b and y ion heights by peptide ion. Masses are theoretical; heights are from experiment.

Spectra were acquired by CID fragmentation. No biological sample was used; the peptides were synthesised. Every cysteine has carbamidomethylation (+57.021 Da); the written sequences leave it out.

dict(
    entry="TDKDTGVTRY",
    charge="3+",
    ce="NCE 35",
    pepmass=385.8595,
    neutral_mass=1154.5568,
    mz=np.array([169.595,173.092,182.081,217.082,220.119,269.653,281.129,298.164,309.640,338.182,345.177,348.687,359.174,406.201,409.698,439.230,460.204,470.248,527.762,538.298,561.251,595.320,618.273,696.367,717.341,811.394]),
    ab=np.array([1,1,13,6,8,11,3,3,12,5,55,1,22,1,2,100,2,24,17,13,4,4,27,1,3,1]),
    assignment=["y2++","b3++","y1+","b2+","y3++","y4++","b5++","y5++","b6++","y2+","b3+","y6++","b7++","y7++","b8++","y3+","b4+","y8++","y9++","y4+","b5+","y5+","b6+","y6+","b7+","y7+"]
)

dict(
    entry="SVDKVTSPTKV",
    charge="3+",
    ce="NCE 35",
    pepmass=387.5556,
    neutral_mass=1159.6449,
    mz=np.array([118.086,174.118,187.108,222.644,246.181,265.153,266.160,302.135,315.676,316.684,347.229,359.193,366.219,407.719,430.230,430.266,444.282,458.243,487.779,522.290,529.298,531.314,537.314,630.346,632.361,717.378,731.430,859.525,915.478]),
    ab=np.array([1,1,20,17,1,1,7,3,6,2,1,10,1,1,2,2,26,1,100,1,4,10,3,3,1,4,1,1,1]),
    assignment=["y1+","y3++","b2+","y4++","y2+","b5++","y5++","b3+","b6++","y6++","y3+","b7++","y7++","b8++","b4+","y8++","y4+","b9++","y9++","b10++","b5+","y5+","y10++","b6+","y6+","b7+","y7+","y8+","b9+"]
)

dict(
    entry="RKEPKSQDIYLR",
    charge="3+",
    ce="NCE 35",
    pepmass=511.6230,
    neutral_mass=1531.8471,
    mz=np.array([175.119,207.627,226.137,256.153,282.679,285.203,288.203,320.200,340.192,363.716,404.222,414.246,427.746,447.738,451.266,485.259,511.785,541.801,560.311,564.350,623.333,624.833,639.394,679.377,688.880,726.426,807.436,854.484,894.468,969.511,1022.563,1082.595,1119.616,1248.658]),
    ab=np.array([14,1,27,5,1,28,8,100,1,14,3,78,21,7,43,53,2,20,80,59,11,2,36,72,14,3,32,1,49,1,1,1,2,1]),
    assignment=["y1+","b3++","y3++","b4++","y4++","b2+","y2+","b5++","y5++","b6++","y6++","b3+","b7++","y7++","y3+","b8++","y8++","b9++","y9++","y4+","b10++","y10++","b5+","y5+","y11++","b6+","y6+","b7+","y7+","b8+","y8+","b9+","y9+","y10+"]
)

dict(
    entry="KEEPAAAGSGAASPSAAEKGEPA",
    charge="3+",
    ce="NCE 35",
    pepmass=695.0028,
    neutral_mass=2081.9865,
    mz=np.array([258.145,313.661,316.150,349.179,351.177,373.172,377.690,387.187,421.206,430.211,449.717,478.738,484.240,485.235,501.267,520.754,522.254,555.277,557.772,564.270,593.291,612.796,621.802,626.314,630.309,656.312,665.318,697.352,701.346,727.350,729.347,754.373,772.384,791.871,841.405,848.910,855.918,859.416,884.429,898.427,913.432,948.950,956.468,969.464,1040.501,1043.500,1114.537,1127.533,1185.575,1242.596,1311.618,1382.655]),
    ab=np.array([1,1,1,1,1,1,1,1,1,1,1,5,1,1,1,2,2,2,1,4,1,1,1,1,1,1,2,1,1,1,1,1,1,2,1,1,2,1,1,1,1,100,5,1,1,1,1,2,1,1,1,1]),
    assignment=["b2+","b6++","y3+","b7++","y7++","y4+","b8++","b3+","b9++","y9++","b10++","y10++","b4+","b11++","y5+","b12++","y11++","b5+","y12++","b13++","y13++","b14++","y14++","b6+","y6+","b15++","y15++","b7+","y7+","b17++","y17++","b8+","y8+","b18++","b9+","y20++","b19++","y9+","b20++","b10+","y21++","b21++","y10+","b11+","b12+","y11+","y12+","b13+","y13+","y14+","b15+","b16+"]
)

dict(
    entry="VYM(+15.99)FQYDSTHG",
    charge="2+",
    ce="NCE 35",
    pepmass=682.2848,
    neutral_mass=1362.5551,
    mz=np.array([213.098,263.139,314.146,340.138,401.178,404.167,410.174,477.701,516.205,551.219,557.243,632.751,644.769,685.301,807.327,848.365,954.395,963.392,1050.424,1101.431,1151.471,1264.494]),
    ab=np.array([6,10,5,1,32,1,26,1,39,75,11,52,16,2,37,18,100,15,2,53,1,1]),
    assignment=["y2+","b2+","y3+","y6++","y4+","y7++","b3+","y8++","y5+","y9++","b4+","y10++","b10++","b5+","y7+","b6+","y8+","b7+","b8+","y9+","b9+","y10+"]
)